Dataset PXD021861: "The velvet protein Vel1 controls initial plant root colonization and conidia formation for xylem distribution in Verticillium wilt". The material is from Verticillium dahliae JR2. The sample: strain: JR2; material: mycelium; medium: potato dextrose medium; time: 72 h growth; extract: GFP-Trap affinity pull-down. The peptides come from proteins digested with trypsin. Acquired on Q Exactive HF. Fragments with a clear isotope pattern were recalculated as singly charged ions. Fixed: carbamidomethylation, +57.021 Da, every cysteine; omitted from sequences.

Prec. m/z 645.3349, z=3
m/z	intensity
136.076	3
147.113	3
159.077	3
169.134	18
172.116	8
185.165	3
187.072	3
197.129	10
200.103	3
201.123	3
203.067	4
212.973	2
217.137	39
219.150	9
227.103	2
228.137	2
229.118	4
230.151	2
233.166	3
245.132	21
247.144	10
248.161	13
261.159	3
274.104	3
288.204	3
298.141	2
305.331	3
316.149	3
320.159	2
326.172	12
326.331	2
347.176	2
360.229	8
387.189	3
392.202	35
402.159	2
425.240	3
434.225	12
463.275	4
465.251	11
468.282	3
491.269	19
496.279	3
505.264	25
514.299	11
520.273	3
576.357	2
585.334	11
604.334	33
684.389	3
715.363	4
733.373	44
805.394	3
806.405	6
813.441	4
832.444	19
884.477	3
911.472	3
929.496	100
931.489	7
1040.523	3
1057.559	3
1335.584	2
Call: MLFVLSDAQPVEVAGETK, probability 0.99
Modified residues: none; Elemental formula: C86H140N20O28S; Calculated mass: 1932.9867 Da; Precursor mass error: -2.0 ppm; Backbone bonds with an ion: 13 of 17; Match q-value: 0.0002; Species: Verticillium dahliae; Precursor neutral mass: 1932.983 Da
Peak annotations:
147.113: y1
159.077: internal DA-CO
169.134: internal PV-CO
187.072: internal DA
197.129: internal PV
200.103: internal AQ
201.123: internal LS
203.067: internal SD
217.137: a2
219.150: internal FV-CO
229.118: internal VE
230.151: y2-H2O
233.166: internal LF-CO
245.132: b2
247.144: internal FV
248.161: y2
261.159: internal LF
274.104: internal SDA
298.141: internal LSD-H2O
316.149: internal LSD
326.172: internal PVE
360.229: internal LFV
387.189: internal LSDA
392.202: b3
402.159: internal SDAQ
425.240: internal PVEV
434.225: y4
463.275: a4
465.251: y9++
491.269: b4
496.279: internal PVEVA
505.264: y5
520.273: y10-H2O++
604.334: y6
715.363: y7-H2O
733.373: y7
806.405: b7
832.444: y8
929.496: y9
1040.523: y10-NH3
1057.559: y10